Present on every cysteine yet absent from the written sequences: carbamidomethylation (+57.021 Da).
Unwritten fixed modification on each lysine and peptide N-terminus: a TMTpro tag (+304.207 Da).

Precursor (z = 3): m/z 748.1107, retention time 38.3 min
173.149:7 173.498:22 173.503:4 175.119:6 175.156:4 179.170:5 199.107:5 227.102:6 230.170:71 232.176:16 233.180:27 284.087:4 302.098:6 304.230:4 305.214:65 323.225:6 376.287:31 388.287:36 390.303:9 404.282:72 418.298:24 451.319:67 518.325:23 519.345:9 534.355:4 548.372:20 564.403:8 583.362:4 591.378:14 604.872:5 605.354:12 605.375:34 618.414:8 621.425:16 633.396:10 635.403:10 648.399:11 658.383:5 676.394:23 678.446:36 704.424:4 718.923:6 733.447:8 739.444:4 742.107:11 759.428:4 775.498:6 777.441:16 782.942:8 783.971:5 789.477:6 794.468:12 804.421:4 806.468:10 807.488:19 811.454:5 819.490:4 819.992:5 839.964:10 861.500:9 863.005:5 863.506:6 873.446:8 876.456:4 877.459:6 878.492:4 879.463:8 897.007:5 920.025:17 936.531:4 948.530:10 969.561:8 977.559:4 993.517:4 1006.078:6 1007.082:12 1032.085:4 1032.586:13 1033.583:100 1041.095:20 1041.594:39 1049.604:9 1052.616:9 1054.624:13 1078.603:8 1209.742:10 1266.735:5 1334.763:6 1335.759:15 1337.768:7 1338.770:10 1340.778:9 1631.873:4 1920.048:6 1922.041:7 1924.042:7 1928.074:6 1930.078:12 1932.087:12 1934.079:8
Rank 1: VNSATKPEEGGLK
How sure: very strong, 99%
Monoisotopic mass: 2241.3150 Da; Precursor error: -2.1 ppm; Intensity explained: 49%; Bond coverage: 12 of 12; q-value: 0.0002; Measured neutral mass: 2241.310 Da
Fragment ions:
199.107 internal-PE-CO
227.102 internal-PE
305.214 whole tag
376.287 a1
404.282 b1
451.319 y1
518.325 b2
534.355 internal-TK
564.403 y2
605.354 b3
605.375 b6^2
621.425 y3
648.399 a4
658.383 b4-H2O
676.394 b4
678.446 y4
733.447 y8^2
742.107 parent-H2O^3
759.428 b5-H2O
777.441 b5
782.942 b9^2
783.971 y9^2
789.477 y5-H2O
807.488 y5
811.454 b10^2
819.490 y10^2
819.992 y10^2 iso1
839.964 b11^2
863.005 y11^2
863.506 y11^2 iso1
920.025 y12^2
936.531 y6
1033.583 y7
1209.742 b6

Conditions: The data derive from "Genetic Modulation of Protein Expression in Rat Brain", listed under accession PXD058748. Sampled organism(s): Rattus norvegicus. Recorded for this sample: material: whole brain. Proteolytic enzyme: trypsin. Peptides were fragmented with HCD and the spectra were recorded on Orbitrap Fusion.